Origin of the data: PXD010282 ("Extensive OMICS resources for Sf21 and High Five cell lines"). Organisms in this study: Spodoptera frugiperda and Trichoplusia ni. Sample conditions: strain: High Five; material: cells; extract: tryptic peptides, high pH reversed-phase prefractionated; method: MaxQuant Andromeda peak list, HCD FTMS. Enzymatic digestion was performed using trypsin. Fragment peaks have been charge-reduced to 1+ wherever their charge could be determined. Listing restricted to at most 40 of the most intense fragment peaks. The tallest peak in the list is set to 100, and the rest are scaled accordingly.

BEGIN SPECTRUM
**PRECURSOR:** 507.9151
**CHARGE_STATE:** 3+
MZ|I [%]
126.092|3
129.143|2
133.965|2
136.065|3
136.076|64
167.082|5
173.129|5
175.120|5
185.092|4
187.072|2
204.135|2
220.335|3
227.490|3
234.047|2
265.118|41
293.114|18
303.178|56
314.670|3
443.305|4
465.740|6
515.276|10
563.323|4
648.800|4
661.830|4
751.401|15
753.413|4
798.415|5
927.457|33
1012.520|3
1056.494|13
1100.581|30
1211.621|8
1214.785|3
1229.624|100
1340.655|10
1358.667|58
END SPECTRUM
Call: YEEAVENIRDQR
Match confidence: near certain, 99%
Modifications: none
Molecular formula: C63H100N20O24
Calculated mass: 1520.7219 Da
Precursor error: +1.0 ppm
Matched intensity: 76%
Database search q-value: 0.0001
From protein: Protein tyrosine phosphatase type IVA 2 (LOC113502135, A0A7E5WF48)
Protein positions: 127-138
Labelled peaks:
136.076 → imm Y
175.120 → y1+
265.118 → a2+
293.114 → b2+
303.178 → y2+
465.740 → y7++
515.276 → y8++
1012.520 → y8-NH3+
1100.581 → y9+
1211.621 → y10-H2O+
1229.624 → y10+
1340.655 → y11-H2O+
1358.667 → y11+